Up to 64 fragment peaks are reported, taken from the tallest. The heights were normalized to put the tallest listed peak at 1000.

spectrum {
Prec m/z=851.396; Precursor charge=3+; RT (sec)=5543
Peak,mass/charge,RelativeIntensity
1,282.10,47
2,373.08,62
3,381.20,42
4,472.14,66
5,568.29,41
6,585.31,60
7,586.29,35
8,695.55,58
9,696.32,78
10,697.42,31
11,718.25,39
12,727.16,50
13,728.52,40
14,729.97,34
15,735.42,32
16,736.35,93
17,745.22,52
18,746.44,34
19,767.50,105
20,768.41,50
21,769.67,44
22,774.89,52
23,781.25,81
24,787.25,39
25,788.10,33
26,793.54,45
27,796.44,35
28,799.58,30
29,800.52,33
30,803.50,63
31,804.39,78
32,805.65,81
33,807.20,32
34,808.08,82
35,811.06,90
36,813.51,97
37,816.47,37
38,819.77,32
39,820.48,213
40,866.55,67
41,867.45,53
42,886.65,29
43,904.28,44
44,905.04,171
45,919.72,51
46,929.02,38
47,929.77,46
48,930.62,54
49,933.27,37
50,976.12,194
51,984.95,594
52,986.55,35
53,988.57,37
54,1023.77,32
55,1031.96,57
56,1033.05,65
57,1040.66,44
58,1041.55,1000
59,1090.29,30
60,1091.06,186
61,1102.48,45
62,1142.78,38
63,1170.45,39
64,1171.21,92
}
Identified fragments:
984.95	y19++
767.50	y8
808.08	b23+++
696.32	y7
866.55	y9
472.14	b4
803.50	y16++
373.08	b3
585.31	b5
695.55	y14++
745.22	b6
768.41	y8 13C
568.29	y5
929.02	b17++
697.42	y7 13C
Peptide: DPC(cam)VLC(cam)TTSESGEHIVAGAGELHL (99%)
Modified residues: carbamidomethylation on C3 and carbamidomethylation on C6 | Chemical formula: C106H170N30O39S2 | Calculated monoisotopic mass: 2551.1683 Da | Intensity explained: 27% | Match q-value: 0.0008 | Protein match: Elongation factor 2 (eft201, O14460) | Location: 515-538 | Organism: Schizosaccharomyces pombe | Cleavage: one end was not made by the enzyme | Order not fixed by the main ion series: D1-C3, S9-E10, S11-I15, G18-A19, G20-H23

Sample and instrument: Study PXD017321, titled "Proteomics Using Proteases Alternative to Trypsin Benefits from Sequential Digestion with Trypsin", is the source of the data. Material from Schizosaccharomyces pombe OY26 was analysed. Conditions of this sample: strain: oy26; material: whole cell lysate; extract: in-gel digest with AspN. Proteolytic enzyme: Asp-N. Instrument: LTQ Orbitrap Elite, CID. Low-resolution MS/MS; allow 0.5 m/z on fragment masses.